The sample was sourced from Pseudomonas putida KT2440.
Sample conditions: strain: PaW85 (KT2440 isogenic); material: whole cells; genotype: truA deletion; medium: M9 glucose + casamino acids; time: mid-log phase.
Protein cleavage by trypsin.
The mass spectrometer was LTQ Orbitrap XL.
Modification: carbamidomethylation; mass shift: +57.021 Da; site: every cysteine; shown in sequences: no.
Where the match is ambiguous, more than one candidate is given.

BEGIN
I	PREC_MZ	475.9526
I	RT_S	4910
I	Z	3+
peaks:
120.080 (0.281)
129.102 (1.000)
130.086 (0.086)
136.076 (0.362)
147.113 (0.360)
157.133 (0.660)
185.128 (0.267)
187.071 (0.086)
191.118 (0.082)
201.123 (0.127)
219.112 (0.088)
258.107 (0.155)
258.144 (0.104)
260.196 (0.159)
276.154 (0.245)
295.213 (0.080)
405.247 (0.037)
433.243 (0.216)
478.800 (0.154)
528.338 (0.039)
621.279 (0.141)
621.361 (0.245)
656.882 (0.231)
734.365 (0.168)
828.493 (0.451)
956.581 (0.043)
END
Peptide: LAGEVKGGANVAVLK
Assignment confidence: almost certain, 99%
Other possibilities: none in contention
Mods: none
Theoretical neutral mass: 1424.8351 Da
Precursor mass error: +0.6 ppm
Matched intensity: 67%
Cleavages seen: 7 of 14
Precursor neutral mass: 1424.836 Da
Order not fixed by the main ion series: G3-E4, G7-V13
Peak labels:
* 129.102 = y1-H2O
* 130.086 = y1-NH3
* 147.113 = y1
* 157.133 = a2
* 185.128 = b2
* 187.071 = int. GE
* 258.107 = int. AGE
* 260.196 = y2
* 478.800 = y10^2
* 528.338 = y11^2
* 621.361 = y13^2
* 656.882 = y14^2
* 828.493 = y9
* 956.581 = y10